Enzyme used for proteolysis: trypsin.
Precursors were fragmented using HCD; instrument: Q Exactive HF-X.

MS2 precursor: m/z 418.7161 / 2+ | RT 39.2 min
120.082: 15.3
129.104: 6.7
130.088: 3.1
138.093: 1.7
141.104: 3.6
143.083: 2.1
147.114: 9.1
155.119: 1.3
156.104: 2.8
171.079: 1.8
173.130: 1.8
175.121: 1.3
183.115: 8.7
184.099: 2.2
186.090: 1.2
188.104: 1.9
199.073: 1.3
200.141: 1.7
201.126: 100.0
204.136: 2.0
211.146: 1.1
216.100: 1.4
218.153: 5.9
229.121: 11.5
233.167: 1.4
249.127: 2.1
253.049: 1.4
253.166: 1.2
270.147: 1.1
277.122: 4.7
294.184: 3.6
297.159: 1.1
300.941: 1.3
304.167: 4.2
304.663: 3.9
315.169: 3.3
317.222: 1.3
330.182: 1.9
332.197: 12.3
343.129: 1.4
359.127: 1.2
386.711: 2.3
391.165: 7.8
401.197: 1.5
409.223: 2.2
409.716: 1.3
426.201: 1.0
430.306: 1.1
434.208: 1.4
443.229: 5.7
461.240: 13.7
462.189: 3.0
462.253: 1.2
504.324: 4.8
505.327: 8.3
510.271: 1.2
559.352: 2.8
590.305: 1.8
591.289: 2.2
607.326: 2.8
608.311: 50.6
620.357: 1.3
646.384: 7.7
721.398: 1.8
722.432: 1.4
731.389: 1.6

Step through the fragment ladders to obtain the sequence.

Neutral mass 835.418 Da (precursor m/z 418.7161, 2+).

y series, C-terminal end first, starting from the mass of water plus a proton (19.018):
y1 147.114: +128.096 = K
y2 218.153: +71.039 = A
y3 332.197: +114.044 = N
y4 461.240: +129.043 = E
y5 608.311: +147.071 = F
y6 721.398: +113.087 = L/I
From the last y ion to the intact peptide (MH+): 115.03 = D

Peptide match DLFENAK; calc. mass 835.408 Da. These steps cannot tell L from I.

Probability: 0.99
Annotated peaks:
immonium F 120.082
y1-H2O 129.104
y1-NH3 130.088
y1 147.114
int(NA) 186.090
y2-H2O 200.141
a2 201.126
y2 218.153
b2 229.121
int(FE-CO) 249.127
int(FE) 277.122
y5^2 304.663
y3-NH3 315.169
y3 332.197
int(FEN) 391.165
y4-H2O 443.229
y4 461.240
y5-H2O 590.305
y5-NH3 591.289
y5 608.311
y6 721.398